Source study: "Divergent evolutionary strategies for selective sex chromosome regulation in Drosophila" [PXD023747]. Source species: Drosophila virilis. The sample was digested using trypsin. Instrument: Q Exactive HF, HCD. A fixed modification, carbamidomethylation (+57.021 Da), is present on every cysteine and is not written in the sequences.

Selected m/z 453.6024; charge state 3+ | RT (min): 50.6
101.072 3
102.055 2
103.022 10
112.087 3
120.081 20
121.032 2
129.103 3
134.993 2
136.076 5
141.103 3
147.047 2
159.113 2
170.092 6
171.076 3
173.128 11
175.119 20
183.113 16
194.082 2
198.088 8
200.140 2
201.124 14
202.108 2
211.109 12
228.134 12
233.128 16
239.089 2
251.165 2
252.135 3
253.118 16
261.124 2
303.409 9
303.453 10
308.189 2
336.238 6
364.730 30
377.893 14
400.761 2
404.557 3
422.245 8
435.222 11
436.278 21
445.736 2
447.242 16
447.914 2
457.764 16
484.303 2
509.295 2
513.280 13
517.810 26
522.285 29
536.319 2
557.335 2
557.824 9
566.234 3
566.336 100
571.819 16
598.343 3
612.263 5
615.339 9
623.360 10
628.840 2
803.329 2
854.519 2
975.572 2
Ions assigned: 175.12 (y1), 336.24 (y5^2+), 400.76 (y6^2+), 436.28 (y7^2+), 517.81 (y8^2+), 566.34 (y9^2+), 377.89 (y9^3+), 623.36 (y10^2+), 228.13 (b2), 854.52 (y7-NH3), 509.30 (y8-NH3^2+), 557.34 (y9-H2O^2+), 557.82 (y9-NH3^2+), 211.11 (b2-NH3), 200.14 (a2), 102.06 (imm E), 112.09 (imm R-NH3), 136.08 (imm Y)
Putative peptide: LNPYAEVLKRR, probability 99%
PTMs: none
Formula: C61H103N19O16
Explained intensity: 42%
Backbone bonds with an ion: 7 of 10
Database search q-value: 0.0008
From protein: Large ribosomal subunit protein uL4 C-terminal domain-containing protein (Dvir\GJ10395, B4M6G6)
Precursor neutral mass: 1357.785 Da
Order not shown by the fragments: V7-R10